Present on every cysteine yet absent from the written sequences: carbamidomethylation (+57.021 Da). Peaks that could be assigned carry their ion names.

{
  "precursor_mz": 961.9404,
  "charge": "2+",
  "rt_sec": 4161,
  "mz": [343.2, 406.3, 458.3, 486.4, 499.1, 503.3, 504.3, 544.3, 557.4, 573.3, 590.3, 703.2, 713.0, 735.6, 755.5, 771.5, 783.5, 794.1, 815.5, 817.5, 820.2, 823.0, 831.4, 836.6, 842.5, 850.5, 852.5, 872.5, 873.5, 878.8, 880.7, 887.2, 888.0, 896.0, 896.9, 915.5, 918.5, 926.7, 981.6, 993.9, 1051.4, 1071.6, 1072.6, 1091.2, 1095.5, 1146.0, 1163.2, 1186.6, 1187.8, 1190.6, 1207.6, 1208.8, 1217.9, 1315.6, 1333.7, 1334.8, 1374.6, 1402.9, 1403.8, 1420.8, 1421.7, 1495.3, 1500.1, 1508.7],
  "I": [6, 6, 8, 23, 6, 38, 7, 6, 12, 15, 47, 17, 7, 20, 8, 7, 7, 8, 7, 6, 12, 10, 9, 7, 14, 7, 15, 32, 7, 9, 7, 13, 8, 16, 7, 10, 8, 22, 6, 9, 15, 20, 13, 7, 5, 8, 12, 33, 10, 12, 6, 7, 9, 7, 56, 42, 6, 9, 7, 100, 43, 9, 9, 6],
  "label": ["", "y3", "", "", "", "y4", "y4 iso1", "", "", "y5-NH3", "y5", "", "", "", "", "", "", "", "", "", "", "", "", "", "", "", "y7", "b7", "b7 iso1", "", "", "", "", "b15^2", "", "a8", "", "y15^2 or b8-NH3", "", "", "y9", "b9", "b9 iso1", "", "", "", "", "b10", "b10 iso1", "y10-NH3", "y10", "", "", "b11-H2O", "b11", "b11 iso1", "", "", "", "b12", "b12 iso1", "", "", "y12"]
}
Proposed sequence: ATLEDWRAQDFSPCLN
Probability: 99%
Elemental formula: C83H123N23O28S; Calculated monoisotopic mass: 1921.8629 Da; Explained intensity: 62%; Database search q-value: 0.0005; Residues the ladder does not order: A1-E4, D5-W6, A8-Q9, C14-L15

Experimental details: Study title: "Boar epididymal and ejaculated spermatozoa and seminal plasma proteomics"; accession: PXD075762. The sample comes from Sus scrofa domesticus. Sample conditions: strain: Pietrain; material: ejaculated spermatozoa; health: mature fertile; fraction: gel band 3; extract: SDS extraction, SDS-PAGE in-gel tryptic digest. Digestion protease: trypsin. Instrument: LTQ Orbitrap Velos; fragmentation: CID. Fragments were measured at unit resolution, so match them within 0.5 m/z.